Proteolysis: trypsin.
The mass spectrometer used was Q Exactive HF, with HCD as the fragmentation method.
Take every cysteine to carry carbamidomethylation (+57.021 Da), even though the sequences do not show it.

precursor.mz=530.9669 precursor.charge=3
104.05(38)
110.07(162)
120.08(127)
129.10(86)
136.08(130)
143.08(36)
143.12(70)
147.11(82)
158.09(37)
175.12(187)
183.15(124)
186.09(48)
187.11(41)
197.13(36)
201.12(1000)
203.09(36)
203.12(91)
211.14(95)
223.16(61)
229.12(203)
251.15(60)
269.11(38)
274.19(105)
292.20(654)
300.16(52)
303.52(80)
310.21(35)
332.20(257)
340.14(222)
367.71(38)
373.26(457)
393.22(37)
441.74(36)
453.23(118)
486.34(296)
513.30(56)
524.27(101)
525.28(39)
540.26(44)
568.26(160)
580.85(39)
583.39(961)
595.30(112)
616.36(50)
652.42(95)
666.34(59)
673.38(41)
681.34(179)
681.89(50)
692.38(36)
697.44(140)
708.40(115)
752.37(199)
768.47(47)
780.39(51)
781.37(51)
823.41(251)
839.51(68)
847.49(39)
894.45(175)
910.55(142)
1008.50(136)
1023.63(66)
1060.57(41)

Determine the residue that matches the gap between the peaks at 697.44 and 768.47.
The difference is 71.03, which corresponds to alanine (A), residue mass 71.04.

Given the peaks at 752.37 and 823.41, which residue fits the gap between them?
A gap of 71.04 fits alanine (A), residue mass 71.04.

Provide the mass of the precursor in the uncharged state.
By the relation M = (m/z − 1.00728) × 3, M is 1589.879 Da.

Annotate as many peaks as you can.
y1 at 175.12, y2 at 274.19, y3 at 373.26, y4 at 486.34, y5 at 583.39, y5^2 at 292.20, y6 at 697.44, y7 at 768.47, y8 at 839.51, y9 at 910.55, y10 at 1023.63, y11^2 at 580.85, y13^2 at 681.89, b2 at 229.12, b3 at 300.16, b5 at 568.26, b6 at 681.34, b7 at 752.37, b8 at 823.41, b9 at 894.45, b10 at 1008.50, y1-17 at 158.09, y13-17^2 at 673.38, a2 at 201.12, a5 at 540.26, int. AA at 143.08, int. PL-28 at 183.15, int. AN at 186.09, int. AM at 203.09, int. PL at 211.14, int. HI-28 at 223.16, int. HI at 251.15, int. MH at 269.11, int. PLV at 310.21, int. AMH at 340.14, int. HIAA at 393.22, int. IAMH at 453.23, imm M at 104.05, imm H at 110.07

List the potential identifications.
DIAMHIAAANPLVVR, confident

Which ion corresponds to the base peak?
m/z 201.12: a2, the first 2 residues (DI), charge 1+, minus CO.